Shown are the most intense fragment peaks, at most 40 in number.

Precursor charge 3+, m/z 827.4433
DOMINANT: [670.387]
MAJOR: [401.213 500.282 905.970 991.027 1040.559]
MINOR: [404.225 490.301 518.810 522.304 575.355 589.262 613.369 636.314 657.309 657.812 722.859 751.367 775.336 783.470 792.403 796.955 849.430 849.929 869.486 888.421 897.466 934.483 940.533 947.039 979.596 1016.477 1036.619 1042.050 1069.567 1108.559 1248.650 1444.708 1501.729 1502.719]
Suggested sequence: SLDSWWLQESVLGPVLGIVPER
Conf.: 99%
Precursor error: -1.2 ppm; Bonds covered: 12 of 21; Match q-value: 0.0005; Measured neutral mass: 2479.308 Da; Stretches of unproven order: S1-W5, E9-V11, P14-V15, P20-R22
Interpreted peaks: 401.213 [y3]; 490.301 [y9(2+)]; 500.282 [y4]; 518.810 [y10(2+)]; 575.355 [y11(2+)]; 589.262 [b5]; 613.369 [y5]; 670.387 [y6]; 775.336 [b6]; 783.470 [y7]; 796.955 [y15(2+)]; 888.421 [b7]; 979.596 [y9]; 1016.477 [b8]; 1036.619 [y10]; 1444.708 [b12]; 1501.729 [b13]

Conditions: Conditions of this sample: organism: acid mine drainage microbial community; material: biofilm; time: time point 0; setting: laboratory bioreactor, 40 °C, aerobic. Proteins were proteolysed with trypsin. Acquired on LTQ Orbitrap Velos with CID.